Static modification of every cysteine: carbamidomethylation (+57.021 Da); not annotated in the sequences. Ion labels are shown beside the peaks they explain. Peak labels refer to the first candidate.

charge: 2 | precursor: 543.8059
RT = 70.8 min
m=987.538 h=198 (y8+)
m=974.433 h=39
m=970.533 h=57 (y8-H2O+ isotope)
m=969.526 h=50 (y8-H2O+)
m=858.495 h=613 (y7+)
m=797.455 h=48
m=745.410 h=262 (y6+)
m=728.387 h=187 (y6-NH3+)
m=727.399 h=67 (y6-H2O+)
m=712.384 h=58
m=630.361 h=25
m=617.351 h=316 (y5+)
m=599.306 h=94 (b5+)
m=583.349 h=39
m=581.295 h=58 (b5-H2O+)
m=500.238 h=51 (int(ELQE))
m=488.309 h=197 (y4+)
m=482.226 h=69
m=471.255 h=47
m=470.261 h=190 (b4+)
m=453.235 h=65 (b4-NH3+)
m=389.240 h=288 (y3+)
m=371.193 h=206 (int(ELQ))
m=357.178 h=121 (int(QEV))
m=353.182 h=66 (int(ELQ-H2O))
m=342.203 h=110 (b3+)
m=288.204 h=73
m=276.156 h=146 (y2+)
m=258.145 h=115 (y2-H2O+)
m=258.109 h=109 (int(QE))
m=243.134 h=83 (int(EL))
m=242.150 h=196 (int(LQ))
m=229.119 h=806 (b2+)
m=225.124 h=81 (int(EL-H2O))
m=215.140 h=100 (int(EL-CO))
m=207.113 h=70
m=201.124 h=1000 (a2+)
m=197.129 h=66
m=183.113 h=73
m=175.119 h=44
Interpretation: VELQEVLEK
Probability: 99%
Formula: C48H83N11O17
Observed mass: 1085.597 Da

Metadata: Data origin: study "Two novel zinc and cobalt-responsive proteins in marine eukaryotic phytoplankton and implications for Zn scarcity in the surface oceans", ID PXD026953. Sample details: organism: Thalassiosira pseudonana; strain: CCMP1335; material: whole cells; treatment: cobalt added (no zinc); time: log phase; medium: EDTA-buffered trace metal seawater medium. Enzymatic digestion was performed using trypsin. The mass spectrometer was Q Exactive.